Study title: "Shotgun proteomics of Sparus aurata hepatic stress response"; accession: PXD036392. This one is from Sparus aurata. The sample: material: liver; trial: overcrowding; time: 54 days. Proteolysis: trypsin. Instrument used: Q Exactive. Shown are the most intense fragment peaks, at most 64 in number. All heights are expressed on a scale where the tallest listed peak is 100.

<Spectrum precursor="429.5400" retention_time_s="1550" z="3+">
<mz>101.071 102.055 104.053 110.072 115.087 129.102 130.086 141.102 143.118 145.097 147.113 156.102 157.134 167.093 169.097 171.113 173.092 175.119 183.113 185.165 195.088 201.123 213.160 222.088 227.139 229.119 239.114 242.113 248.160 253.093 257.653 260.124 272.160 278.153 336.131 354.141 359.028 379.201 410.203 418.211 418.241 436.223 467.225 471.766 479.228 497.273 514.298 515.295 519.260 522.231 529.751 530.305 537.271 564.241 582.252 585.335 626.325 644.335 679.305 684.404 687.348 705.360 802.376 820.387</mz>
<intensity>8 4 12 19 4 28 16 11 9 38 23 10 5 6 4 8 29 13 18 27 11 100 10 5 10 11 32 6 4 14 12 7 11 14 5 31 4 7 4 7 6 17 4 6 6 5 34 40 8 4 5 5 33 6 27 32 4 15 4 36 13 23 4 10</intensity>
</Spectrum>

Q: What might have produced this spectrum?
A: DITHDPATGTMK
Assignment confidence: near certain

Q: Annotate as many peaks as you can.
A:
y1: 147.113
y2: 278.153
y3: 379.201
y4: 436.223
y5: 537.271
y7: 705.360
y8: 820.387
y9^2: 479.228
y10^2: 529.751
b2: 229.119
b4: 467.225
b5: 582.252
b6: 679.305
y1-H2O: 129.102
y1-NH3: 130.086
y4-H2O: 418.211
y5-H2O: 519.260
y7-H2O: 687.348
y8-H2O: 802.376
b5-H2O: 564.241
a2: 201.123
internal TGT-H2O: 242.113
internal TGT: 260.124
internal THD-H2O: 336.131
internal THD: 354.141
immonium M: 104.053
immonium H: 110.072
Likely also present: TAVAPIER/2 at m/z 428.75, with b2 173.092, y1 175.119, b3 272.160, y4 514.298, y5 585.335, y6 684.404